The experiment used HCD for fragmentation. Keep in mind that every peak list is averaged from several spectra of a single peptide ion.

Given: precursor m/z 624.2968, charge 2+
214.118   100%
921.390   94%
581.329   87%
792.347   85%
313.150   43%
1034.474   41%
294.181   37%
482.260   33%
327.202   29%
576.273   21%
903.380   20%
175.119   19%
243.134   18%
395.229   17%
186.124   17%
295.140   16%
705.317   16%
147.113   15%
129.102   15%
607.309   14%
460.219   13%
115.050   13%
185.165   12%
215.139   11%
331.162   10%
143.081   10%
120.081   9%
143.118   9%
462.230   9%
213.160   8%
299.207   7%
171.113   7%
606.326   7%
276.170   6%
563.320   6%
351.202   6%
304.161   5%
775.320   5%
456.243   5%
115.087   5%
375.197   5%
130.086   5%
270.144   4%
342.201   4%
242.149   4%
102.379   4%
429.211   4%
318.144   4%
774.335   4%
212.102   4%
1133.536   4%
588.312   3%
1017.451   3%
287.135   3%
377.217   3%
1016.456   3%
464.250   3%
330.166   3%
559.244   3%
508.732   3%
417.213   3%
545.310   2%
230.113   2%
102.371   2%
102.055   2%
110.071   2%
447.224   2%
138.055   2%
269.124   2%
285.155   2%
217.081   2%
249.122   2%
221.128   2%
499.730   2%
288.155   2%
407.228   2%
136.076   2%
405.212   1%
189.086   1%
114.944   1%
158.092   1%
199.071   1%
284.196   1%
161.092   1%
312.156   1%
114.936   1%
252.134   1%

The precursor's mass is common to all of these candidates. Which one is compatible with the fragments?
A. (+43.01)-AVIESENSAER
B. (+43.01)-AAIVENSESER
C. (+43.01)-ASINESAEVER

Answer: A, (+43.01)-AVIESENSAER.

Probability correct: 0.99
Peak assignments:
102.055 → Imm-E
115.050 → b1
158.092 → y1-NH3
175.119 → y1
185.165 → internal VI-CO
186.124 → a2
189.086 → internal ES-CO
199.071 → internal ES-H2O
213.160 → internal VI
214.118 → b2
215.139 → internal IE-CO
217.081 → internal ES
243.134 → internal IE
287.135 → y2-NH3
299.207 → a3
304.161 → y2
312.156 → internal IES-H2O
327.202 → b3
330.166 → internal IES
342.201 → internal VIE
375.197 → y3
456.243 → b4
462.230 → y4
508.732 → y9-H2O(2+)
559.244 → y5-NH3
576.273 → y5
705.317 → y6
774.335 → y7-H2O
775.320 → y7-NH3
792.347 → y7
903.380 → y8-H2O
921.390 → y8
1016.456 → y9-H2O
1017.451 → y9-NH3
1034.474 → y9
1133.536 → y10